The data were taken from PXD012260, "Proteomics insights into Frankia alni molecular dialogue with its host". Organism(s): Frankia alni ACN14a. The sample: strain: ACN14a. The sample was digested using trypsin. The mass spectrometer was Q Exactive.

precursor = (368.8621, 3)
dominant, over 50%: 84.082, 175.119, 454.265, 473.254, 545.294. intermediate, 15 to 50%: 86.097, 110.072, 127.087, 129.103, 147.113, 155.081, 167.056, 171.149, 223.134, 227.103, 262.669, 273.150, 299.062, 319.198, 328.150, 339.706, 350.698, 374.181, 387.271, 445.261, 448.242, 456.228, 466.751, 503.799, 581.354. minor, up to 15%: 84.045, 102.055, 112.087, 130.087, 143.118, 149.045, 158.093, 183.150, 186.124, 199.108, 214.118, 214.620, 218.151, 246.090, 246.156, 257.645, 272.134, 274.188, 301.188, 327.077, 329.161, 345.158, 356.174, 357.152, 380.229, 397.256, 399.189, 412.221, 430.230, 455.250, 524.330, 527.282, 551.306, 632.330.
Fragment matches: y1 +K (147.113) | y2 +A (218.151) | y3 +T (319.198) | y4 +E (448.242) | y5 +P (545.294) | y5++ (273.150) | y6 +S (632.330) | b3 +KMN (374.181) | b4 +V (473.254) | y1-H2O (129.103) | y1-NH3 (130.087) | y3-H2O (301.188) | y4-H2O (430.230) | y5-H2O (527.282) | b3-H2O (356.174) | b4-H2O (455.250) | b4-NH3 (456.228) | b5-NH3++ (272.134) | a4 (445.261) | internal PET (328.150) | internal MNV (345.158) | internal PETA (399.189) | immonium E-H2O (84.045) | immonium K-NH3 (84.082) | immonium E (102.055)
Ranking: {"KMNVSPETAK": "99%"}
Molecular formula: C46H81N13O16S; Calculated monoisotopic mass: 1103.5645 Da; Precursor error: -0.0 ppm; Explained intensity: 46%; Backbone bonds with an ion: 7 of 9; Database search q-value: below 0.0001; Protein: Two component response regulator (FRAAL4532, Q0RH59); Observed mass: 1103.564 Da; Order not shown by the fragments: K1-N3